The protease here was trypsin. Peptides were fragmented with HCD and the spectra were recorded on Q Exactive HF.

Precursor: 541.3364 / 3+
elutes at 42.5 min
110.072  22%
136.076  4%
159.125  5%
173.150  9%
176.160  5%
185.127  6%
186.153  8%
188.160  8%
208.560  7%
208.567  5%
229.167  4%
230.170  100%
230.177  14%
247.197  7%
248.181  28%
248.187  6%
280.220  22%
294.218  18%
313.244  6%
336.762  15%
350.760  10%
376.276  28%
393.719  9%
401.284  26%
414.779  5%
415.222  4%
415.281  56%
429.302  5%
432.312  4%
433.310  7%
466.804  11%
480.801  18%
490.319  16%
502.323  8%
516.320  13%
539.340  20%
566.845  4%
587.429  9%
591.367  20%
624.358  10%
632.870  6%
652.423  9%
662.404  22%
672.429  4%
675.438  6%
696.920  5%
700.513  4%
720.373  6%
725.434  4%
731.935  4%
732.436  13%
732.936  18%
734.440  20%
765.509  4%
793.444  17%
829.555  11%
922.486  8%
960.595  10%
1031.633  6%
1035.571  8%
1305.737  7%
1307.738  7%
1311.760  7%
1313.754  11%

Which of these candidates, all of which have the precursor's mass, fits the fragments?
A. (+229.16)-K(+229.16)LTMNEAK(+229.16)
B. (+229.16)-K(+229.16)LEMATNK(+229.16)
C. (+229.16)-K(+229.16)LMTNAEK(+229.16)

B. The counts of b and y ions that match are 9 for A, 18 for B and 8 for C.

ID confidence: 99%
Explained peaks: 230.170 -> cleaved tag, 294.218 -> b1(2+), 350.760 -> b2(2+), 376.276 -> y1, 415.281 -> b3(2+), 480.801 -> b4(2+), 490.319 -> y2, 516.320 -> b5(2+), 566.845 -> b6(2+), 587.429 -> b1, 591.367 -> y3, 662.404 -> y4, 700.513 -> b2, 793.444 -> y5, 829.555 -> b3, 922.486 -> y6, 960.595 -> b4, 1031.633 -> b5, 1035.571 -> y7